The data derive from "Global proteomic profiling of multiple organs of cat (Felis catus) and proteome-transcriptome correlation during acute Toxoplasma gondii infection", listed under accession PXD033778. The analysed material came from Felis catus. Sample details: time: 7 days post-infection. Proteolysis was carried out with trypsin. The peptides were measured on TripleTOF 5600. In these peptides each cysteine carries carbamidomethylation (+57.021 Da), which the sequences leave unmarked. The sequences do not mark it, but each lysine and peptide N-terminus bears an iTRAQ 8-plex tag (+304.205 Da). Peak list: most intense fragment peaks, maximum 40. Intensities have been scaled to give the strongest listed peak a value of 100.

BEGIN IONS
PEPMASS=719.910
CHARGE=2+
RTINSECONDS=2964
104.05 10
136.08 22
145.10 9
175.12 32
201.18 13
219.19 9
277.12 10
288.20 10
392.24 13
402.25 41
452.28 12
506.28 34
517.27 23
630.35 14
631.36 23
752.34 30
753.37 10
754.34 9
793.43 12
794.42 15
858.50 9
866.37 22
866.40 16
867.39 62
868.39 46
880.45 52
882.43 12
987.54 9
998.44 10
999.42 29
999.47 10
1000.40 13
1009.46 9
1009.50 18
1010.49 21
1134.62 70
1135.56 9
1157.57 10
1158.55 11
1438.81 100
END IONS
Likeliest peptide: FEELTNLIR
Confidence: high, 99%
Mods: only the fixed ones
Molecular formula: C58[13C]7H107N16[15N]O19
Monoisotopic mass: 1437.8134 Da
Bonds covered: 4 of 8
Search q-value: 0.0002
Protein match: Eukaryotic translation initiation factor 3 subunit C (LOC101090225, A0ABI7ZZD1)
Precursor neutral mass: 1437.805 Da
Assignments: 1438.81 (p); 175.12 (y1); 452.28 (b1); 288.20 (y2); 987.54 (y8); 858.50 (y7)